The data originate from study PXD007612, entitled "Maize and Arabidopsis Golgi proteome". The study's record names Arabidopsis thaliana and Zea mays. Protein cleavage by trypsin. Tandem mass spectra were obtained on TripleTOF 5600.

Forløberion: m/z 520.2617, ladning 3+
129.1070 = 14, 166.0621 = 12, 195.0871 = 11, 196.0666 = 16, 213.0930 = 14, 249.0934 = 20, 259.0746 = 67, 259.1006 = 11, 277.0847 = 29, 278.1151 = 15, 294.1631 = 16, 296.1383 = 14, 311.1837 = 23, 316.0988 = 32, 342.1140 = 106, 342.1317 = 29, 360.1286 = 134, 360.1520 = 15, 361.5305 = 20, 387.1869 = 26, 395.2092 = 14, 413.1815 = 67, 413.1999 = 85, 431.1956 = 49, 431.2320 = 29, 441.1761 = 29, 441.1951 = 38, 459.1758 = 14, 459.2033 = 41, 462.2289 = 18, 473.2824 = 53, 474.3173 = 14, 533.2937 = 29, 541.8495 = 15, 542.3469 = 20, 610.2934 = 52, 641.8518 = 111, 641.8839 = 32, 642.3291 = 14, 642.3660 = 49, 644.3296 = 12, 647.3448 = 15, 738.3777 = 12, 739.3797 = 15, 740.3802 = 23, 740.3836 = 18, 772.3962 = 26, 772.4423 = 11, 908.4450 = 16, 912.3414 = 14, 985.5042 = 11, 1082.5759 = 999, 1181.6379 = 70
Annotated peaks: y4 (473.28), y7 (772.40), y9 (985.50), y10 (1082.58), y11 (1181.64), y12²⁺ (641.85), b2 (277.08), b2-H2O (259.07), b3-H2O (360.13), b4-CH4SO (413.20), a2 (249.09), internal PGR (311.18), internal PGRPSD (610.29)
ID: EM[+15.9949]TVPGRPSDQLGR
ID confidence: probable
Alternatives: nothing close
Modified residues: oxidation on M2 | Molecular formula: C63H107N21O23S | Theoretical neutral mass: 1557.7569 Da | Intensity explained: 64% | Bonds covered: 6 of 13 | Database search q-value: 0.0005 | Neutral mass: 1557.763 Da | Order taken from the database: E1-M2, G6-R7, P8-D10, Q11-R14